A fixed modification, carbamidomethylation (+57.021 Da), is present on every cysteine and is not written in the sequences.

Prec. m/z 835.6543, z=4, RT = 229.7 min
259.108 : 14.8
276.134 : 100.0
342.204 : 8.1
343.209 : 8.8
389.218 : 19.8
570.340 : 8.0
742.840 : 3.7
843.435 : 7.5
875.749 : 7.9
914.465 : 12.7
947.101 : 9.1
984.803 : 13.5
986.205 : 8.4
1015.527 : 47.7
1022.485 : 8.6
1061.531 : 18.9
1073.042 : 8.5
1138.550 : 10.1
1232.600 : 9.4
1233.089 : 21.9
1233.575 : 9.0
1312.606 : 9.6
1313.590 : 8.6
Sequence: FQIIDVCGMMDPITKYTHQFASADNIPAR
Probability correct: 0.90
Modifications: only the fixed ones; Chemical formula: C147H227N39O44S3; Theoretical neutral mass: 3338.5886 Da; Error: -0.2 ppm; Share of listed intensity explained: 76%; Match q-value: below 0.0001; Protein match: Acetolactate synthase (PP_1157, Q877U6); Residues: 110-138; Taxon: Pseudomonas putida; Measured neutral mass: 3338.588 Da; Order not shown by the fragments: F1-Q2, I4-V6, G8-M9, P12-Q19, S22-D24, N25-I26, P27-R29
Identified fragments: y3 = 343.209, y5 = 570.340, y8 = 843.435, y9 = 914.465, y10 = 1061.531, y18++ = 1015.527, y19++ = 1073.042, y20++ = 1138.550, y22++ = 1232.600, y23++ = 1312.606, b2 = 276.134, b3 = 389.218, b2-NH3 = 259.108, internal IID = 342.204

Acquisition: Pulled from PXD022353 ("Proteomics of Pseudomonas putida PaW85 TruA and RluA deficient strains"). Organism: Pseudomonas putida KT2440. Sample conditions: strain: PaW85 (KT2440 isogenic); material: whole cells; genotype: truA deletion; medium: M9 glucose + casamino acids; time: mid-log phase. Enzymatic digestion was performed using trypsin. The mass spectrometer used for acquisition was LTQ Orbitrap XL.